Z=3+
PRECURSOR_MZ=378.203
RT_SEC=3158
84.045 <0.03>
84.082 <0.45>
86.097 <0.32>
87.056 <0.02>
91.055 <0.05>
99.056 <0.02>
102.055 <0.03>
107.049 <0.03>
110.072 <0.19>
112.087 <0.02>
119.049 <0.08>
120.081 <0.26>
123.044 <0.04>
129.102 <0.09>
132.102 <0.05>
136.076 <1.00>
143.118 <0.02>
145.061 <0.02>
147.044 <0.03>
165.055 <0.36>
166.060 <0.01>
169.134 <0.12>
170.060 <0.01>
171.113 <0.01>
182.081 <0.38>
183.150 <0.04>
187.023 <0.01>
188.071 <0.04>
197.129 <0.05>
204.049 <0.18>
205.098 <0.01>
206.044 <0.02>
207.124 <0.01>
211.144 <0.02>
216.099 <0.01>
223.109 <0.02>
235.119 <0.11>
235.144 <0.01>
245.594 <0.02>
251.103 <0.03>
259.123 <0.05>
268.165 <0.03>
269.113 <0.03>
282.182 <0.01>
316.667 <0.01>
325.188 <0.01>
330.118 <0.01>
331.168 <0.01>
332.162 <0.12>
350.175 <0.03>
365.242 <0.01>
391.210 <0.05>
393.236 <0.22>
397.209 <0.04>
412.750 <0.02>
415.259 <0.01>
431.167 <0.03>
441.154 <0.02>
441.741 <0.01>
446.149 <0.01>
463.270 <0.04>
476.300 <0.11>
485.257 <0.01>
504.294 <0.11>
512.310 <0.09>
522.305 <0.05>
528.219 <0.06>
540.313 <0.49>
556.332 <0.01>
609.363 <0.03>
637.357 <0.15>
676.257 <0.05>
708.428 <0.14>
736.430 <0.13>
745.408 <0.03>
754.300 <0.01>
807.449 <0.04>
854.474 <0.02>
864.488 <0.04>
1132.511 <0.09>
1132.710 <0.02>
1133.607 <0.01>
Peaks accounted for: y(1) +Y at 182.081, y(2) +S at 269.113, b(3) +RVH at 393.236, b(4) +F at 540.313, b(5) +P at 637.357, b(6) +V at 736.430, b(7) +A at 807.449, b(8) +G at 864.488, y(2)-H2O at 251.103, a(3) at 365.242, a(4) at 512.310, a(5) at 609.363, a(6) at 708.428, internal VA-CO at 143.118, internal GS at 145.061, internal PV-CO at 169.134, internal VA at 171.113, internal PV at 197.129, internal AGS at 216.099, internal PVA at 268.165, internal PVAG at 325.188, imm H at 110.072, imm R-NH3 at 112.087, imm F at 120.081, imm Y at 136.076
Match: RVHFPVAGSY
Estimated confidence: high
Mods: none | Elemental formula: C53H77N15O13

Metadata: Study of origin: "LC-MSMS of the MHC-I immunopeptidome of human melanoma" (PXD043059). Sampled organism(s): Homo sapiens. Experimental condition: extract: MHC class I immunoprecipitated peptides. Which protease was used? None; the peptides were measured undigested. The spectra were recorded on orbitrap.